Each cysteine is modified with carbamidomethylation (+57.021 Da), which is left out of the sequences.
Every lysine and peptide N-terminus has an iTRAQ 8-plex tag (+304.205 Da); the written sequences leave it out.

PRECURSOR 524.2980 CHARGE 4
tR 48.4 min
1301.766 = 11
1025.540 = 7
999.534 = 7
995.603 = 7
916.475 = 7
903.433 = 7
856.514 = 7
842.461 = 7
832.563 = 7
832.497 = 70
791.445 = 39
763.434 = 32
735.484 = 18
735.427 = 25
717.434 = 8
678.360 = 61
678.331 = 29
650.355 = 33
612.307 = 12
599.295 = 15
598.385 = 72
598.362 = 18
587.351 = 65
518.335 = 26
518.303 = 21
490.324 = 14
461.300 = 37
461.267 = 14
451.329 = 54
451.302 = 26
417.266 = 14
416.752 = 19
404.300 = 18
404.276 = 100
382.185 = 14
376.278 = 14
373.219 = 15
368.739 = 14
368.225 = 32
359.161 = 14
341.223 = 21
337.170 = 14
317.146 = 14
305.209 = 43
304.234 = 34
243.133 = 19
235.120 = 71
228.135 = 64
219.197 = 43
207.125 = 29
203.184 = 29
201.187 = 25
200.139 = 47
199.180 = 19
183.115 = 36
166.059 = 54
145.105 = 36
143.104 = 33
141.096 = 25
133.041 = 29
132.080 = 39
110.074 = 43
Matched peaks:
mz,ion
598.39,y2
368.23,y3++
832.50,y4
416.75,y4++
404.28,b1
461.30,b2
678.36,b4
791.45,b5
717.43,y3-H2O
490.32,a3
650.36,a4
382.19,internal PHF
110.07,immonium H
133.04,immonium C(cam)
305.21,cleaved tag
Plausible peptides:
#1 VGGCLLNLMPHFK [99%]
Modifications: only the fixed ones | Chemical formula: C81[13C]14H156N24[15N]2O22S2 | Calculated mass: 2093.1739 Da | Error: -5.3 ppm | Share of listed intensity explained: 35% | Cleavages seen: 7 of 12 | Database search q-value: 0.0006 | Protein: Rac/Cdc42 guanine nucleotide exchange factor 6 (ARHGEF6, A0ABI7WG41) | Measured neutral mass: 2093.163 Da

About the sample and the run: The sample analysed here came from Felis catus. Sample conditions: time: 7 days post-infection. The protease here was trypsin. Acquisition instrument: TripleTOF 5600.